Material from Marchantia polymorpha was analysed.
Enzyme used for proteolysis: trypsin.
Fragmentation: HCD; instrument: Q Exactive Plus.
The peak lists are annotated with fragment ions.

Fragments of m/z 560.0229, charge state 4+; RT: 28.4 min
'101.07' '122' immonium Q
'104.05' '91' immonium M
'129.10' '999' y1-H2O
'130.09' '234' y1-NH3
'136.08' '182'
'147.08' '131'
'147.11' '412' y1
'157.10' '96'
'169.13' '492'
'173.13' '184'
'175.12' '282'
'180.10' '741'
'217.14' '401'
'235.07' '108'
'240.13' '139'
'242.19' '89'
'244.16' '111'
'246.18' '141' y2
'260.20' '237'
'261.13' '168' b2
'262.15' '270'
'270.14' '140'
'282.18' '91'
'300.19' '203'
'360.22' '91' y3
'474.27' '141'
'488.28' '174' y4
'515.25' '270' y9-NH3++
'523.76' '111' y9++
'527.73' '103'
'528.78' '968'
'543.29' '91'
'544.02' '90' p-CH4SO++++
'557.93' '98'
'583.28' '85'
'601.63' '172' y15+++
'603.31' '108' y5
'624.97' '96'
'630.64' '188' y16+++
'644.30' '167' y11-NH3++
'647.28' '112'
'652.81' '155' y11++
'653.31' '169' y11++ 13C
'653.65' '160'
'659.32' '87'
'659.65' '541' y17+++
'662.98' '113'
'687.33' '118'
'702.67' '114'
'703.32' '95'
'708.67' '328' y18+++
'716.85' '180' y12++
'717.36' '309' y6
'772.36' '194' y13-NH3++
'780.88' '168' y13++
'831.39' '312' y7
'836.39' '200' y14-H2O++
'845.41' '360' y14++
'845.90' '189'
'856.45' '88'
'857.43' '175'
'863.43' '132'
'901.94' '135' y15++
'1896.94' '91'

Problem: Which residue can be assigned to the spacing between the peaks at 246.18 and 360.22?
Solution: The two peaks differ by 114.04; this matches asparagine (N), residue mass 114.04.

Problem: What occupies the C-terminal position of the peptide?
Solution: Lysine, i.e. K.

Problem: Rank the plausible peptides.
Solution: IM[Oxidation]SSIEQKEESKNNDQNVK
Assignment confidence: 99%

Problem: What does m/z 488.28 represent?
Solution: The ion at m/z 488.28 is y4, corresponding to the last 4 residues (QNVK), charge 1+.